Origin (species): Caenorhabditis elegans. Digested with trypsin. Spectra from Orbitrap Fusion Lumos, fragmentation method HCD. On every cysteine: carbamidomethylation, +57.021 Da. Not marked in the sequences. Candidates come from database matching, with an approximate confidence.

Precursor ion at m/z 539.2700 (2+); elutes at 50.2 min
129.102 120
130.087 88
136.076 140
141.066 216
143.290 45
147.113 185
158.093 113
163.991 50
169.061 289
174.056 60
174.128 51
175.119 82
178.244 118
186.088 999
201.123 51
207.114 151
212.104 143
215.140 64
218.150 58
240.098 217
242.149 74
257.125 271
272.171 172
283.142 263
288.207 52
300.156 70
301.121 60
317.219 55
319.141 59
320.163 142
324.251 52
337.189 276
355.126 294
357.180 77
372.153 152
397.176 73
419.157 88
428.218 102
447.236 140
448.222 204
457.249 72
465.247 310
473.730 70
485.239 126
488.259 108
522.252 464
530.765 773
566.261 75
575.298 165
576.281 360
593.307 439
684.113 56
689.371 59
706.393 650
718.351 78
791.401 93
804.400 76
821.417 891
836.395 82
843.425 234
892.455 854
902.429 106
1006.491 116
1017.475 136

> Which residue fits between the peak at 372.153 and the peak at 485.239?
That is a gap of 113.086, so it matches leucine or isoleucine (L/I) (residue mass 113.084).

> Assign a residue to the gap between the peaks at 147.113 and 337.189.
The separation is 190.076, consistent with tryptophan (W) with oxidation to kynurenine at residue mass 190.074.

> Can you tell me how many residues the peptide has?
9 residues in total.

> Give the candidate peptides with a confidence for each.
ANADIQQW(kyn)K
Match probability: 0.90

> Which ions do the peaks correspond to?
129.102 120 y1-H2O+
130.087 88 y1-NH3+
136.076 140 ?
141.066 216 ?
143.290 45 ?
147.113 185 y1+
158.093 113 a2+
163.991 50 ?
169.061 289 b2-NH3+
174.056 60 ?
174.128 51 ?
175.119 82 ?
178.244 118 ?
186.088 999 b2+
201.123 51 ?
207.114 151 ?
212.104 143 ?
215.140 64 ?
218.150 58 ?
240.098 217 b3-NH3+
242.149 74 int IQ
257.125 271 b3+
272.171 172 ?
283.142 263 ?
288.207 52 ?
300.156 70 int ADI
301.121 60 ?
317.219 55 ?
319.141 59 int QW(kyn)
320.163 142 y2-NH3+
324.251 52 ?
337.189 276 y2+
355.126 294 b4-NH3+
357.180 77 int DIQ
372.153 152 b4+
397.176 73 ?
419.157 88 ?
428.218 102 int ADIQ
447.236 140 y3-H2O+
448.222 204 y3-NH3+
457.249 72 ?
465.247 310 y3+
473.730 70 ?
485.239 126 b5+
488.259 108 ?
522.252 464 ?
530.765 773 ?
566.261 75 ?
575.298 165 y4-H2O+
576.281 360 y4-NH3+
593.307 439 y4+
684.113 56 ?
689.371 59 y5-NH3+
706.393 650 y5+
718.351 78 ?
791.401 93 ?
804.400 76 ?
821.417 891 y6+
836.395 82 ?
843.425 234 ?
892.455 854 y7+
902.429 106 ?
1006.491 116 y8+
1017.475 136 ?

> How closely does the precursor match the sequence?
Against the calculated m/z of 539.2698, the error is +0.3 ppm.

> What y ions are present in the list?
y1, y2, y3, y4, y5, y6, y7 and y8.

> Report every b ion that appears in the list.
b2, b3, b4 and b5.

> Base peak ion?
m/z 186.088 is b2+: the first 2 residues (AN), charge 1+.